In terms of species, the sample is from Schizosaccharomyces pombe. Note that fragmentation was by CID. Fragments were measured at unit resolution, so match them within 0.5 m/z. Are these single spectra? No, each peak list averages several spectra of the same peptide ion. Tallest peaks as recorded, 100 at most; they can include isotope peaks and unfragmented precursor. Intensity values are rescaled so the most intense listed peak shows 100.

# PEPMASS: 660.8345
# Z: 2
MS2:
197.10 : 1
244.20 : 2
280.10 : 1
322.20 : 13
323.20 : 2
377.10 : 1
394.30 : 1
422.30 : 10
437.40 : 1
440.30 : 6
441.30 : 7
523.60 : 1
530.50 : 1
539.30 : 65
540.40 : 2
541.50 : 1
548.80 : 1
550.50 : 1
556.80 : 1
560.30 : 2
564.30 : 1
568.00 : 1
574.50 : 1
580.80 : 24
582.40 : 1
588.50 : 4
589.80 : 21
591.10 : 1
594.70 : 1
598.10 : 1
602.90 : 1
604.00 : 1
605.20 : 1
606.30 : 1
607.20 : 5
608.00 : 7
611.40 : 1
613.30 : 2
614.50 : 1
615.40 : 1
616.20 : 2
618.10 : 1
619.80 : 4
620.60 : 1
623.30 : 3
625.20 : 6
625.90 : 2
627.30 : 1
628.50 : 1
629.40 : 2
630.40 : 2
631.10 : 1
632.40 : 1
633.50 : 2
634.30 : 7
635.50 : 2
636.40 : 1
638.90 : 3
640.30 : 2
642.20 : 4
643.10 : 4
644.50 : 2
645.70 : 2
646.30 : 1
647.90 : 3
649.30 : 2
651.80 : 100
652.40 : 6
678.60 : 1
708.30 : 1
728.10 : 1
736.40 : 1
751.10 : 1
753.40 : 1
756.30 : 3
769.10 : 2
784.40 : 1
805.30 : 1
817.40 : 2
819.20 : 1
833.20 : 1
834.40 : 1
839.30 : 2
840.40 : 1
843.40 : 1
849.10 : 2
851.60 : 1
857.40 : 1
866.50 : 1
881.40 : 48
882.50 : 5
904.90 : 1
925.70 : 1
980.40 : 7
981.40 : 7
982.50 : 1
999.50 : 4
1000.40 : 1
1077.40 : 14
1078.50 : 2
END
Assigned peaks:
y(2) +FR	322.20
y(7)	881.40
y(7)++	441.30
y(8) +V	980.40
y(9) +P	1077.40
y(9)++	539.30
y(10)++ +T	589.80
b(5)	440.30
b(10)	999.50
y(10)-H2O++	580.80
b(5)-H2O	422.30
b(10)-H2O	981.40
p-H2O++	651.80
y(7) M+1	882.50
b(10)-H2O M+1	982.50
b(10) M+1	1000.40
y(9) M+1	1078.50
Peptide: AATPVPSM(ox)IDFR
Probability: 99%
Also possible: none
PTMs: oxidation on M8 | Share of listed intensity explained: 70% | Backbone bonds with an ion: 5 of 11 | Source protein: tRNA-aminoacylation cofactor arc1 (SPAC30C2.04, Q9P6K7) | Order not fixed by the main ion series: P6-D10, F11-R12